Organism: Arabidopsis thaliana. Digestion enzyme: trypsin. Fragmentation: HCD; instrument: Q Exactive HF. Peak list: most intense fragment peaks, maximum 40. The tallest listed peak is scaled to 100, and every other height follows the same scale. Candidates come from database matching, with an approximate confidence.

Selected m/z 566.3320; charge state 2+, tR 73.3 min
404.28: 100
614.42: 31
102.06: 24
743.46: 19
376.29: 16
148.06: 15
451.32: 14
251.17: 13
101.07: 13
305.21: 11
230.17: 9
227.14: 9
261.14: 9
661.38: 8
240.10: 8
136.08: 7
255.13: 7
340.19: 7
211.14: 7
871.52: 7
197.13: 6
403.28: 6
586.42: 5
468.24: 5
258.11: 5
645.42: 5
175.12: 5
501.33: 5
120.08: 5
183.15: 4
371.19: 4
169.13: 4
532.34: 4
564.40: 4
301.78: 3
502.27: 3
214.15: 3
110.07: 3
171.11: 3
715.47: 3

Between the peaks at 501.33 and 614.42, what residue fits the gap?
That is a gap of 113.09, so it matches leucine or isoleucine (L/I) (residue mass 113.08).

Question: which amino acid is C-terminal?
It is glutamate (E).

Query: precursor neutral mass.
Multiplying (m/z − 1.00728) by 2 gives a neutral mass of 1130.649 Da.

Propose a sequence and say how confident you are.
[+304.2071]-VPLEQLE
Confidence: confident, 98%

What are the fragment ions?
101.07 Q immonium; 102.06 E immonium; 148.06 y1; 183.15 internal PL-28; 211.14 internal PL; 240.10 internal EQ-18; 258.11 internal EQ; 261.14 y2; 305.21 tag ion; 340.19 internal PLE; 371.19 y3-18; 376.29 a1; 404.28 b1; 468.24 internal PLEQ; 501.33 b2; 586.42 a3; 614.42 b3; 715.47 a4; 743.46 b4; 871.52 b5

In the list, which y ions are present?
y1 and y2.

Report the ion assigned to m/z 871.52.
m/z 871.52, ion b5, the first 5 residues (VPLEQ), charge 1+.